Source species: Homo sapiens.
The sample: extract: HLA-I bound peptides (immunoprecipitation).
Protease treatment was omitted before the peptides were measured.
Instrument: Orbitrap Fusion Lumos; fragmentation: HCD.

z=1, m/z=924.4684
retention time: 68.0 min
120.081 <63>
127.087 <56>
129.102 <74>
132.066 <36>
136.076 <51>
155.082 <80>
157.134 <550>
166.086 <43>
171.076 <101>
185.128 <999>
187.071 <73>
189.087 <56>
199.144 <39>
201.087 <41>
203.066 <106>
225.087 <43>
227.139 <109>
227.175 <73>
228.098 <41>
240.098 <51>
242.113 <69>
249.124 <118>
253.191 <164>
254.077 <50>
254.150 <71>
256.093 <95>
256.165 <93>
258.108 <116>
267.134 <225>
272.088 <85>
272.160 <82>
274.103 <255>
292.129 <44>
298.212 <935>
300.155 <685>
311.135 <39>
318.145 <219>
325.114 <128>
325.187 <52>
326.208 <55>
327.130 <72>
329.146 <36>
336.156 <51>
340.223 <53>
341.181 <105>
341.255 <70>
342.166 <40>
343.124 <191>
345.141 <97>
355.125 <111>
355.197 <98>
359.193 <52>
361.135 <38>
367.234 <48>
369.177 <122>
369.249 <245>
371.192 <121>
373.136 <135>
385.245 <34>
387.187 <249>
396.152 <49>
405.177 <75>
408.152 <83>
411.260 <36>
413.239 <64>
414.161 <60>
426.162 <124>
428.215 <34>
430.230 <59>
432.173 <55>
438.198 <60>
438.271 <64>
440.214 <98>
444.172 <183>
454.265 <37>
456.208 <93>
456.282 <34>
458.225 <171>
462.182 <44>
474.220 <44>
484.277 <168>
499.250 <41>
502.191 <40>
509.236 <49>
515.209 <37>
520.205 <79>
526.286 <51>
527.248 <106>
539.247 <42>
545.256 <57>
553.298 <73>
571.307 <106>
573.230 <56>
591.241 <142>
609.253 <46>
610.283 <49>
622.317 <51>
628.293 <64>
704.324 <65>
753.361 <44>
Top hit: AIIADSSTF, probability 0.99
Modified residues: none
Molecular formula: C41H65N9O15
Monoisotopic mass: 923.4600 Da
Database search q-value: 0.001
Source protein: Eukaryotic translation initiation factor 4 gamma 3 (EIF4G3, O43432)
Species: Homo sapiens
Neutral mass: 923.461 Da
Peak labels:
- 166.086: y1 +F
- 267.134: y2 +T
- 185.128: b2 +AI
- 298.212: b3 +I
- 369.249: b4 +A
- 484.277: b5 +D
- 571.307: b6 +S
- 249.124: y2-H2O
- 336.156: y3-H2O
- 609.253: y6-H2O
- 553.298: b6-H2O
- 157.134: a2
- 341.255: a4
- 456.282: a5
- 256.093: int(ADS-H2O)
- 274.103: int(ADS)
- 300.155: int(IAD)
- 361.135: int(ADSS)
- 387.187: int(IADS)
- 413.239: int(IIAD)
- 120.081: F immonium